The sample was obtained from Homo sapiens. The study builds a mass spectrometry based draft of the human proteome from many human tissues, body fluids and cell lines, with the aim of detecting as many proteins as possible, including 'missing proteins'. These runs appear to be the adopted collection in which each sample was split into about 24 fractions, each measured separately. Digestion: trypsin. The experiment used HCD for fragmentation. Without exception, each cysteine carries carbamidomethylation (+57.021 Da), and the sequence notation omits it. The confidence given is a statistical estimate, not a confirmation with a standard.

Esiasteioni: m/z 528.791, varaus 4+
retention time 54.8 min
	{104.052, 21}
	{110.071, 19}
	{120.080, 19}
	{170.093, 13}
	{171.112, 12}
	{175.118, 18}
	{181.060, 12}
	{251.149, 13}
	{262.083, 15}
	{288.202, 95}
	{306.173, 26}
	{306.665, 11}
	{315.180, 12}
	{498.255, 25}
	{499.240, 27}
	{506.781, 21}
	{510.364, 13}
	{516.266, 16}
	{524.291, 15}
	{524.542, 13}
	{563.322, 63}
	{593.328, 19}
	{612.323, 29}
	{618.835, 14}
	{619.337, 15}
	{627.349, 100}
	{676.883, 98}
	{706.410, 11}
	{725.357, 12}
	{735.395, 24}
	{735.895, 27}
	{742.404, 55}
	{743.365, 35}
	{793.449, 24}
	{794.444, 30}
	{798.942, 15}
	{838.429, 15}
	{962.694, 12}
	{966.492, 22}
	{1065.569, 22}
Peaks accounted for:
  104.05 imm M
  110.07 imm H
  175.12 y1
  251.15 HL internal
  288.20 y2
  306.17 b5-H2O++
  306.67 b5-NH3++
  315.18 b5++
  498.26 b4-H2O
  499.24 b4-NH3
  506.78 y8++
  516.27 b4
  524.29 parent-H2O++++
  524.54 parent-H2O++++ 13C
  563.32 y9++
  612.32 b5-NH3
  618.84 y10-NH3++
  619.34 y10-NH3++ 13C
  627.35 y10++
  676.88 y11++
  725.36 y6-H2O
  742.40 y12++
  743.37 y6
  798.94 y13++
Proposed peptides:
  QHLHLMVQLLRPQDDIR | 99%
Modifications: none; Chemical formula: C92H154N30O25S; Theoretical neutral mass: 2111.1422 Da; Cleavages seen: 9 of 16